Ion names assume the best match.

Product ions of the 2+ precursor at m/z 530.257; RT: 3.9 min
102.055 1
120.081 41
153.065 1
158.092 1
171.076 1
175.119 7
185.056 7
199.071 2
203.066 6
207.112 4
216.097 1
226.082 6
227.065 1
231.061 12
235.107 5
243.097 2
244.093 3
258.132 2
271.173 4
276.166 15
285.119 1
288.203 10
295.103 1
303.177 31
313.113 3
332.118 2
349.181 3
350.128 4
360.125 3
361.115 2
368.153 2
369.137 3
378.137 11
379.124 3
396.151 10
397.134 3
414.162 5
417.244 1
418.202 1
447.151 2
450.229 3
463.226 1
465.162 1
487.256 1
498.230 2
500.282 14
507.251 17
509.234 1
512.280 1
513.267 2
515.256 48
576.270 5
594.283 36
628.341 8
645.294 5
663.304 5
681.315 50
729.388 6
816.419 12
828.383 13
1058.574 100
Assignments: 175.119 = y_1 | 303.177 = y_2 | 418.202 = y_3 | 515.256 = y_4 | 258.132 = y_4++ | 628.341 = y_5 | 729.388 = y_6 | 816.419 = y_7 | 244.093 = b_2 | 158.092 = y_1-NH3 | 498.230 = y_4-NH3 | 226.082 = b_2-H2O | 227.065 = b_2-NH3 | 313.113 = b_3-H2O | 414.162 = b_4-H2O | 102.055 = a_1 | 216.097 = a_2
Best match: ENSTIPDQR
Confidence: almost certain, 99%
PTMs: none | Elemental formula: C42H70N14O18 | Calculated monoisotopic mass: 1058.4993 Da | Intensity explained: 25% | Bond coverage: 7 of 8 | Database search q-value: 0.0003 | Observed mass: 1058.499 Da

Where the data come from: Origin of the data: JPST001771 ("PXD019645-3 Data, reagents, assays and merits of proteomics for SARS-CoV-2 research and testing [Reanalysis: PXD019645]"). Conditions of this sample: material: cells. Digested with trypsin. Spectra from Orbitrap Fusion Lumos.